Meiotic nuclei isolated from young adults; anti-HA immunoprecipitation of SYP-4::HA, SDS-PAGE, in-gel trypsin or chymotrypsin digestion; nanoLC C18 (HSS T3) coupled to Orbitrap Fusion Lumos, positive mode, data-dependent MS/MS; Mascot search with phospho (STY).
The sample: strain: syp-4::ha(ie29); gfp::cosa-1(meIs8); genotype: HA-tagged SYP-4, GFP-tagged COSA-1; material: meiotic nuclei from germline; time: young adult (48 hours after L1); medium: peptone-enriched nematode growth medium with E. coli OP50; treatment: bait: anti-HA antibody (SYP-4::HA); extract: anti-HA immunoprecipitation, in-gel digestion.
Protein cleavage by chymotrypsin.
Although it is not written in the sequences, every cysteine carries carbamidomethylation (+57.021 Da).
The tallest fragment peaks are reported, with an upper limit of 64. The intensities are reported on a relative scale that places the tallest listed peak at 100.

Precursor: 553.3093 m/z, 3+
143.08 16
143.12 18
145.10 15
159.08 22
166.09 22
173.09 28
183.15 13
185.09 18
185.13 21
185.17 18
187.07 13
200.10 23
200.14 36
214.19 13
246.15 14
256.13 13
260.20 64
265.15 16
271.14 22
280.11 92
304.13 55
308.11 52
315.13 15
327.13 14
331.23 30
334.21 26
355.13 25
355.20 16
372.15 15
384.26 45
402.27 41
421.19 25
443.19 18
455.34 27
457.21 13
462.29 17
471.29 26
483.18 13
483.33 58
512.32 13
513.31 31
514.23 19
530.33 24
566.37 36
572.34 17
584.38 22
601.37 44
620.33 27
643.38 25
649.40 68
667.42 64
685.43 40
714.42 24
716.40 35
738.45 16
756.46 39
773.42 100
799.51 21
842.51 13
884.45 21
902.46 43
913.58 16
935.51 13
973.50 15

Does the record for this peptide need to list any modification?
No, none to report.

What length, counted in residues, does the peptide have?
17 residues in total.

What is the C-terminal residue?
That is leucine or isoleucine (L/I).

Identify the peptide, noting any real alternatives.
- KIAAVTTAEGDAQAAKL [confident, 99%]

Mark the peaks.
m/z 260.20: y2
m/z 331.23: y3
m/z 402.27: y4
m/z 530.33: y5
m/z 601.37: y6
m/z 716.40: y7
m/z 773.42: y8
m/z 902.46: y9
m/z 973.50: y10
m/z 384.26: b4
m/z 483.33: b5
m/z 584.38: b6
m/z 685.43: b7
m/z 756.46: b8
m/z 513.31: y5-NH3
m/z 884.45: y9-H2O
m/z 566.37: b6-H2O
m/z 667.42: b7-H2O
m/z 334.21: b7-H2O++
m/z 738.45: b8-H2O
m/z 214.19: a2
m/z 455.34: a5
m/z 143.08: int. AA
m/z 145.10: int. TA-CO
m/z 159.08: int. EG-CO
m/z 173.09: int. TA
m/z 185.13: int. IA
m/z 187.07: int. EG
m/z 200.10: int. AQ
m/z 200.14: int. AK
m/z 271.14: int. AQA
m/z 315.13: int. DAQ
m/z 372.15: int. GDAQ

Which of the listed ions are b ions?
b4, b5, b6, b7 and b8.